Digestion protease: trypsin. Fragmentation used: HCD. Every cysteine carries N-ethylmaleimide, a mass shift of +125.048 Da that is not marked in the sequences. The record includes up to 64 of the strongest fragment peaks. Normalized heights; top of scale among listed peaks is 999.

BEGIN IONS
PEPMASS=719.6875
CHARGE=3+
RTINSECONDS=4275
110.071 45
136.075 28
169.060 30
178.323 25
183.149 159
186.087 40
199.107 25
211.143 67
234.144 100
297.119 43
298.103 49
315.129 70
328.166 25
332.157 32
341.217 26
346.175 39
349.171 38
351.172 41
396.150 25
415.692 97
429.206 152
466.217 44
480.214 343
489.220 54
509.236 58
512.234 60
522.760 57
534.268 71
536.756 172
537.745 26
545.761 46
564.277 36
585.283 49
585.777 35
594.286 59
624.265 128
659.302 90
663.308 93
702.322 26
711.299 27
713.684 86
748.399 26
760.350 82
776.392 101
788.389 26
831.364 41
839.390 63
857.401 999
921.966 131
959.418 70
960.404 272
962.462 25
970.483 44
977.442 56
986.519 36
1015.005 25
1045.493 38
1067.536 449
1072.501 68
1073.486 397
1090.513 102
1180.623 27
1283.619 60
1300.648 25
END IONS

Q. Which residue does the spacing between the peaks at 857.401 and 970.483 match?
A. The residue mass of leucine or isoleucine (L/I) is 113.084, which matches the gap of 113.082.

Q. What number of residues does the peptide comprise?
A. Number of residues: 19.

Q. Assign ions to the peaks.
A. 110.071 -> imm(H), 136.075 -> imm(Y), 169.060 -> b2-NH3, 183.149 -> internal IP-CO, 186.087 -> b2, 199.107 -> internal PT, 211.143 -> internal IP, 234.144 -> y2, 297.119 -> b3-H2O, 298.103 -> b3-NH3, 315.129 -> b3, 328.166 -> internal PTF-H2O, 346.175 -> internal PTF, 349.171 -> y3, 351.172 -> b7-H2O²⁺, 396.150 -> internal HEE, 415.692 -> b8-H2O²⁺, 429.206 -> y7²⁺, 480.214 -> b9-H2O²⁺, 489.220 -> b9²⁺, 509.236 -> internal LHEE, 512.234 -> y4, 534.268 -> y9²⁺, 536.756 -> b10-H2O²⁺, 545.761 -> b10²⁺, 564.277 -> b6-H2O, 585.283 -> b11-H2O²⁺, 585.777 -> b11-NH3²⁺, 594.286 -> b11²⁺, 624.265 -> internal PTFYD, 659.302 -> y5, 663.308 -> internal PGLHEE, 702.322 -> b7-NH3, 711.299 -> internal PTFYDS, 713.684 -> precursor-H2O³⁺, 760.350 -> y6, 788.389 -> y13²⁺, 831.364 -> b8-NH3, 839.390 -> y7-H2O, 857.401 -> y7, 921.966 -> y16²⁺, 959.418 -> b9-H2O, 960.404 -> b9-NH3, 962.462 -> b17²⁺, 970.483 -> y8, 1015.005 -> y18²⁺, 1067.536 -> y9, 1072.501 -> b10-H2O, 1073.486 -> b10-NH3, 1090.513 -> b10, 1180.623 -> y10, 1283.619 -> b12-NH3, 1300.648 -> b12

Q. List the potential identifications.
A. {"QGEPGLHEEIPIPTFYDSK": 0.99}

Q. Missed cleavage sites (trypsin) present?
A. No.

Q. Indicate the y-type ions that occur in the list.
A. y2, y3, y4, y5, y6, y7, y8, y9, y10, y13, y16 and y18.

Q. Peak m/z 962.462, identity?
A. The peak at m/z 962.462 belongs to b17²⁺, i.e. the first 17 residues (QGEPGLHEEIPIPTFYD), charge 2+.

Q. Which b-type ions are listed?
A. b2, b3, b9, b10, b11, b12 and b17.